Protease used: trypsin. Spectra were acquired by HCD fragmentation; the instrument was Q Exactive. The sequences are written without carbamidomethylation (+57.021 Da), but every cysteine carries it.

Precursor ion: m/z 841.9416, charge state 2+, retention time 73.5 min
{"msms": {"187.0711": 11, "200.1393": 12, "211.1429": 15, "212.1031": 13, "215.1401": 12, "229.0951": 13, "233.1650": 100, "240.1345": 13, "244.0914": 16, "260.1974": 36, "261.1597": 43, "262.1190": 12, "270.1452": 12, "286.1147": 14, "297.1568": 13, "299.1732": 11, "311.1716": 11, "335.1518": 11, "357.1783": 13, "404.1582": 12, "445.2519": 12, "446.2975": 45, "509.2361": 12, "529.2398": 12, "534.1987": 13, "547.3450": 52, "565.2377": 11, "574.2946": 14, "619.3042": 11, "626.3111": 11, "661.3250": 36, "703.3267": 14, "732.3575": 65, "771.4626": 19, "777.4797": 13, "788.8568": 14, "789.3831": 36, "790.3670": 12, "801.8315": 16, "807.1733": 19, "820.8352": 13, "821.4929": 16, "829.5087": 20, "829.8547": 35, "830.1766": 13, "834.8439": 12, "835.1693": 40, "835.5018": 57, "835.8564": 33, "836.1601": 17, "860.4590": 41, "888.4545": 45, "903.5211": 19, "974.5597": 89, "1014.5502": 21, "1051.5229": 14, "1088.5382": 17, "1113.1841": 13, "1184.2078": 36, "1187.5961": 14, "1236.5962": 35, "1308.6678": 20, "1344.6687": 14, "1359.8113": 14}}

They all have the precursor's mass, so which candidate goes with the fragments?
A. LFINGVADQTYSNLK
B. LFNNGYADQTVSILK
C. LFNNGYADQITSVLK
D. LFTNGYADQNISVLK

C

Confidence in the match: very high, 99%
Fragment assignments: 233.1650 = a2; 260.1974 = y2; 261.1597 = b2; 286.1147 = internal-NNG; 357.1783 = internal-DQI; 446.2975 = y4; 529.2398 = b5-NH3; 547.3450 = y5; 771.4626 = y7-NH3; 903.5211 = y8; 974.5597 = y9; 1308.6678 = y12